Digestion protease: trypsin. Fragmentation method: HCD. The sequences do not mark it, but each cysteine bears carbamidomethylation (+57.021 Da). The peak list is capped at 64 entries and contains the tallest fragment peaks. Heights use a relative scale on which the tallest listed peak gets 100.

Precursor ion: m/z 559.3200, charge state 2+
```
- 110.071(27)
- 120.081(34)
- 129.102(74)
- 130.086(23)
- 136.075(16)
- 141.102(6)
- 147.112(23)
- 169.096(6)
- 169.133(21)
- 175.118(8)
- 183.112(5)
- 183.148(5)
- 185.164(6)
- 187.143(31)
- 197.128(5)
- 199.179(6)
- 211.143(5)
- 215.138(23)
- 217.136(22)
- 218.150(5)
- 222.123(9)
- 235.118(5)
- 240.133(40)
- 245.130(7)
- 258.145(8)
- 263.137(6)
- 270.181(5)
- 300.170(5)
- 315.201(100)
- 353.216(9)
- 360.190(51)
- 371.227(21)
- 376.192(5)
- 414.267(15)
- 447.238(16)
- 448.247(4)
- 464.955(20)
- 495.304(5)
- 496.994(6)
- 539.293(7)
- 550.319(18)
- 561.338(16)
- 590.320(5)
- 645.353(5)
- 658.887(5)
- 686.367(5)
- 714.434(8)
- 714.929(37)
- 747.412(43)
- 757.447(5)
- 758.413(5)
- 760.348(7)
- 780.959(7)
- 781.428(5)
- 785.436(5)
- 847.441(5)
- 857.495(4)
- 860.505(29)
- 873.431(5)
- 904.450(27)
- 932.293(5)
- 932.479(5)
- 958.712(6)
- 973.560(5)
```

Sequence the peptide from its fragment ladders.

The neutral mass is 1116.625 Da for the 2+ precursor at m/z 559.3200.

We read the y series from the C-terminus, starting from water plus a proton (19.018):
y1 147.112: +128.094 = K
y2 218.150: +71.038 = A
y3 315.201: +97.051 = P
y4 414.267: +99.066 = V
y5 561.338: +147.071 = F
y6 747.412: +186.074 = W
y7 860.505: +113.093 = L/I
Remainder from the last y ion to MH+: 257.13 = maybe A + W, or E + K; order not shown

Series: b; read from: N-terminus; start: a proton (1.007):
b2 258.145: +257.138 = maybe E + K, or R + T; order not shown
b3 371.227: +113.082 = L/I

That gives {257.138}LWFVPAK; these steps do not settle the rest. L is written for L/I.

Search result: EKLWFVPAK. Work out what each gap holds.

The gap of 257.138 is EK, calculated 257.138.
Total: 1116.633 Da calculated, 1116.625 Da from the precursor.

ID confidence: 0.99
Annotation: y(3) 315.201, y(1)-H2O 129.102, y(6) 747.412, b(2)-H2O 240.133, F immonium 120.081, y(7) 860.505, y(1)-NH3 130.086, y(1) 147.112, internal VP-CO 169.133, b(3) 371.227, precursor-H2O++ 550.319, y(5) 561.338, internal LWF 447.238, y(4) 414.267, b(3)-H2O 353.216, b(2) 258.145, b(4)-H2O 539.293, internal PA-CO 141.102, internal PA 169.096, b(5)-H2O 686.367, b(6)-H2O 785.436, internal VP 197.128, y(2) 218.150, internal LW 300.170